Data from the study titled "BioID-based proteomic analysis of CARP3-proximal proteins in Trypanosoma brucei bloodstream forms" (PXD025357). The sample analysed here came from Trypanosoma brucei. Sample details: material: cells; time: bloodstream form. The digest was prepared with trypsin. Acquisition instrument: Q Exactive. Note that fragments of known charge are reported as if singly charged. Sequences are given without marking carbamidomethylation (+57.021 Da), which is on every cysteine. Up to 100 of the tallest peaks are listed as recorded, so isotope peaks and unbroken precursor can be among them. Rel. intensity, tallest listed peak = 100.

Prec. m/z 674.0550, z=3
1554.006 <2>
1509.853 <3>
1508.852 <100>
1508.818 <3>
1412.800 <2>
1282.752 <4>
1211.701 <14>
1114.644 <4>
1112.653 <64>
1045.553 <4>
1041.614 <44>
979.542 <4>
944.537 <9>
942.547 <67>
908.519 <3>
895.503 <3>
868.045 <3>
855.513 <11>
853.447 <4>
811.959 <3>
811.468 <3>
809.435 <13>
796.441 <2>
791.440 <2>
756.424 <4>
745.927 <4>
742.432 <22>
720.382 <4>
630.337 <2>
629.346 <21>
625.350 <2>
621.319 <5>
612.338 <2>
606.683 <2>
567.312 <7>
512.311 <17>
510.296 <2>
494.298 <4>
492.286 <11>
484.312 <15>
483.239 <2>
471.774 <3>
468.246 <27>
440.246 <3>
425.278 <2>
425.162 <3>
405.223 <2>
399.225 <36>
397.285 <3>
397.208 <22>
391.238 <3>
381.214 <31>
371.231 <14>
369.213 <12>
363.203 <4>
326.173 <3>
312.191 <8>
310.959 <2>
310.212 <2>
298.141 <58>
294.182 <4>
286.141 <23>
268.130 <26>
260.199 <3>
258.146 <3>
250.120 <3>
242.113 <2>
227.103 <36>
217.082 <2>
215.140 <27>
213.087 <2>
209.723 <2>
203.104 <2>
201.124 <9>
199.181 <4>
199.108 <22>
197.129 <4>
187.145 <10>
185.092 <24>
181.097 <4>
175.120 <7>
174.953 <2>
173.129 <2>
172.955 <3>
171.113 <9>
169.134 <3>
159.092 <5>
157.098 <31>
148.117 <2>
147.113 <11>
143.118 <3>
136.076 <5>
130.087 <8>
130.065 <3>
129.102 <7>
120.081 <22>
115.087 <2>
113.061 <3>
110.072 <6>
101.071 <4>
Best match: SPTLIPEAVAVSLLHTMLK
Certainty: very strong, 99%
Other candidates: nothing close
Calculated monoisotopic mass: 2019.1438 Da | Intensity explained: 83% | Backbone bonds with an ion: 16 of 18 | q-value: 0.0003 | Species: Trypanosoma brucei | Neutral mass: 2019.143 Da | Order taken from the database: S1-P2, P6-E7
Peak annotations: 147.113 (y1) | 260.199 (y2) | 391.238 (y3) | 492.286 (y4) | 629.346 (y5) | 742.432 (y6) | 855.513 (y7) | 942.547 (y8) | 471.774 (y8++) | 1041.614 (y9) | 1112.653 (y10) | 1282.752 (y12) | 1508.852 (y14) | 811.468 (y15++) | 185.092 (b2) | 286.141 (b3) | 399.225 (b4) | 512.311 (b5) | 809.435 (b8) | 908.519 (b9) | 979.542 (b10) | 129.102 (y1-H2O) | 130.087 (y1-NH3) | 363.203 (y6-NH3++) | 745.927 (y14-H2O++) | 268.130 (b3-H2O) | 381.214 (b4-H2O) | 494.298 (b5-H2O) | 791.440 (b8-H2O) | 157.098 (a2) | 258.146 (a3) | 371.231 (a4) | 484.312 (a5) | 143.118 (internal AV-CO) | 171.113 (internal AV) | 173.129 (internal SL-CO) | 181.097 (internal PT-H2O) | 187.145 (internal TL-CO) | 197.129 (internal TL-H2O) | 199.108 (internal PT) | 201.124 (internal SL) | 215.140 (internal TL) | 227.103 (internal PE) | 294.182 (internal PTL-H2O) | 298.141 (internal PEA) | 312.191 (internal PTL) | 397.208 (internal PEAV) | 425.278 (internal PTLI) | 468.246 (internal PEAVA) | 483.239 (internal LHTM) | 567.312 (internal PEAVAV) | 110.072 (H immonium) | 148.117 (y1 iso1) | 1509.853 (y14 iso1)